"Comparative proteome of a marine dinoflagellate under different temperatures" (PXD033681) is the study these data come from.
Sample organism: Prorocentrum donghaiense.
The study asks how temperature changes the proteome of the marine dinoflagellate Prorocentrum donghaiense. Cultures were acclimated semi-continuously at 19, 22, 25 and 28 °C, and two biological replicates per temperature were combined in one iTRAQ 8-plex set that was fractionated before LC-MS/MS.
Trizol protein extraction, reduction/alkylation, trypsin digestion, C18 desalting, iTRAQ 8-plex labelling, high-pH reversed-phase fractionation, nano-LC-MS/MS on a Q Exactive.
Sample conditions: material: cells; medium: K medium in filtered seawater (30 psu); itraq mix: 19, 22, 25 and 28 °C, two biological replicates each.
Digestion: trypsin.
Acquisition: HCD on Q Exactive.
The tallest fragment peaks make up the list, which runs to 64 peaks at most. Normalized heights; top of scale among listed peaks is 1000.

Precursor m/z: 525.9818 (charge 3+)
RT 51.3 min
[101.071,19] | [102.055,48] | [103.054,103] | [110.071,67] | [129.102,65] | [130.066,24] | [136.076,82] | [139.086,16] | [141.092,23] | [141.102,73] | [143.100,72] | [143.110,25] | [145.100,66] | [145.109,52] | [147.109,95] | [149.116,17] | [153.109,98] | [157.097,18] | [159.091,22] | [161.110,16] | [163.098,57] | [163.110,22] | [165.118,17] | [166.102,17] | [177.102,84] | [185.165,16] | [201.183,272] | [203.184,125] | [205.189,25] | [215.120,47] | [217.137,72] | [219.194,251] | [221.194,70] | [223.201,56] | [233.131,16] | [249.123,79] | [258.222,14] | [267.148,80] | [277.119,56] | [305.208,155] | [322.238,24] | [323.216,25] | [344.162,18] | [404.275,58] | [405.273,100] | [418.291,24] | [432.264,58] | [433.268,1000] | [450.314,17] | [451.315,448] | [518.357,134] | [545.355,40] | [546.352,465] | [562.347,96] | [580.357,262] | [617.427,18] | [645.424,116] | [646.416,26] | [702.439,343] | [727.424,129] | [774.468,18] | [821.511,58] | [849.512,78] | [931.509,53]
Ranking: {"(+304.21)-QIVGFFEK(+304.21)": 0.99}
Mods: an iTRAQ 8-plex tag on the N-terminus and an iTRAQ 8-plex tag on K8 | Formula: C61[13C]14H118N16[15N]2O18 | Monoisotopic mass: 1574.9282 Da | Mass error: -2.9 ppm | Explained intensity: 59% | Residues the ladder does not order: none
Ions assigned: 451.32 y1, 580.36 y2, 727.42 y3, 931.51 y5, 433.27 b1, 546.35 b2, 645.42 b3, 702.44 b4, 849.51 b5, 562.35 y2-H2O, 405.27 a1, 518.36 a2, 617.43 a3, 821.51 a5, 129.10 internal-VG-CO, 157.10 internal-VG, 101.07 immonium Q, 102.06 immonium E, 305.21 intact tag